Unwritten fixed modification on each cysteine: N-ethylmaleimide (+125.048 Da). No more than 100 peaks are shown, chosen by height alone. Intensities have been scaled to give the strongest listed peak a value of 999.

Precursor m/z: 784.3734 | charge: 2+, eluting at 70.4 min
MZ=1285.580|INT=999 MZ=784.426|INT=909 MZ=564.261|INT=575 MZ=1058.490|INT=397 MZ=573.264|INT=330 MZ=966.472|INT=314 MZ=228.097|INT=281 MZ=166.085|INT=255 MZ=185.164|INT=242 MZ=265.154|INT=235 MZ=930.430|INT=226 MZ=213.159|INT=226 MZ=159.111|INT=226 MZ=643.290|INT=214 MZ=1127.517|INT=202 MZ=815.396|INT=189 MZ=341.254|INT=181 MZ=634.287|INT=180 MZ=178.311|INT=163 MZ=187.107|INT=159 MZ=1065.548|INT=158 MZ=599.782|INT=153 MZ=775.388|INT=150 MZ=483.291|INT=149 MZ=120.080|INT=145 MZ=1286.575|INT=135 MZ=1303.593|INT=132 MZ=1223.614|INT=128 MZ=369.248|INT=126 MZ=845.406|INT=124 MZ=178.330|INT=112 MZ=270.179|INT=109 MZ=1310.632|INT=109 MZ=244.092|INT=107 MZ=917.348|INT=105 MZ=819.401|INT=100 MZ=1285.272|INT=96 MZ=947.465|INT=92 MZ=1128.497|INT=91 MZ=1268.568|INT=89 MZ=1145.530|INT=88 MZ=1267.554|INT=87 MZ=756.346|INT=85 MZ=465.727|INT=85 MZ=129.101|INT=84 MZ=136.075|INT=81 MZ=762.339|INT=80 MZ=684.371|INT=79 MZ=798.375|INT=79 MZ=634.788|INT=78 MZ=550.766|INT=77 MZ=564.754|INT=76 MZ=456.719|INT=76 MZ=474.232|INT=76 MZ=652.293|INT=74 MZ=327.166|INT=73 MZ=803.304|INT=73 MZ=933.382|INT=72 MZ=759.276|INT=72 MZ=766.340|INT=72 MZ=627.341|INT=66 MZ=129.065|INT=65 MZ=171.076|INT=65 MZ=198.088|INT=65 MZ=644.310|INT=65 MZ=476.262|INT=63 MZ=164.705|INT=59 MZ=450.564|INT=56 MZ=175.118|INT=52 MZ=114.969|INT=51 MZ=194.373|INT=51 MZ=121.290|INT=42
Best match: LVGVNSGGMDQSASVF
Confidence: 0.99
Mods: none
Formula: C66H106N18O24S
Monoisotopic mass: 1566.7348 Da
Explained intensity: 43%
Bonds covered: 12 of 15
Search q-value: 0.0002
Termini: one end was not made by the enzyme
Order not fixed by the main ion series: L1-V2, S6-G7, A13-S14
Matched peaks:
120.080: immonium F
159.111: SV-CO internal
166.085: y1
185.164: a2
187.107: SV internal
213.159: b2
244.092: DQ internal
265.154: y2
270.179: b3
341.254: a4
369.248: b4
483.291: b5
627.341: b7
684.371: b8
798.375: b9-NH3
815.396: b9
930.430: b10
1058.490: b11
1127.517: b12-H2O
1128.497: b12-NH3
1145.530: b12
1285.580: b14-H2O
1286.575: b14-H2O isotope
1303.593: b14

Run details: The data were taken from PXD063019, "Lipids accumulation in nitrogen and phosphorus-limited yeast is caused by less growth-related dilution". Species in the dataset: Yarrowia lipolytica and Rhodotorula toruloides. Experimental condition: strain: IFO0880; material: cells; method: label-free data-dependent acquisition, Orbitrap Fusion Lumos. The protease here was trypsin. The peptide ions were fragmented by HCD.